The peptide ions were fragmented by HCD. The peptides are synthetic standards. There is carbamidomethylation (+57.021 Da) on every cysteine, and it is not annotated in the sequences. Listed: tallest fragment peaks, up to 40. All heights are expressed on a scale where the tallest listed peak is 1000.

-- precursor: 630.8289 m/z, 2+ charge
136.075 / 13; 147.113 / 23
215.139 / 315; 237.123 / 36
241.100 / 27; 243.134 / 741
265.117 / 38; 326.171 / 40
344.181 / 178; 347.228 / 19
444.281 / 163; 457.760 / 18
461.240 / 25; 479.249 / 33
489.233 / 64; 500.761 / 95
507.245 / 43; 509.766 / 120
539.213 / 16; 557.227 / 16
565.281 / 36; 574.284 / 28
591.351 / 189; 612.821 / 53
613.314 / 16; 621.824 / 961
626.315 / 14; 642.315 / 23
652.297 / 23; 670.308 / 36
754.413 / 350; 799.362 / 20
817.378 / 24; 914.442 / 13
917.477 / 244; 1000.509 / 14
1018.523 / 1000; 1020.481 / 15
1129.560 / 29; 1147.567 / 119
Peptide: IETYYFPSLK (confidence 99%)
Elemental formula: C62H89N11O17
Monoisotopic mass: 1259.6438 Da
Intensity explained: 96%
Bonds covered: 8 of 9
Observed mass: 1259.643 Da
Order taken from the database: S8-L9
Annotation: 147.113 y_1, 347.228 y_3, 444.281 y_4, 591.351 y_5, 754.413 y_6, 917.477 y_7, 1018.523 y_8, 509.766 y_8^2, 1147.567 y_9, 574.284 y_9^2, 243.134 b_2, 344.181 b_3, 507.245 b_4, 670.308 b_5, 817.378 b_6, 1000.509 y_8-18, 500.761 y_8-18^2, 1129.560 y_9-18, 565.281 y_9-18^2, 326.171 b_3-18, 489.233 b_4-18, 652.297 b_5-18, 799.362 b_6-18, 215.139 a_2, 479.249 a_4, 642.315 a_5, 621.824 parent-18^2, 237.123 int(TY-28), 265.117 int(TY), 557.227 int(ETYY), 136.075 imm Y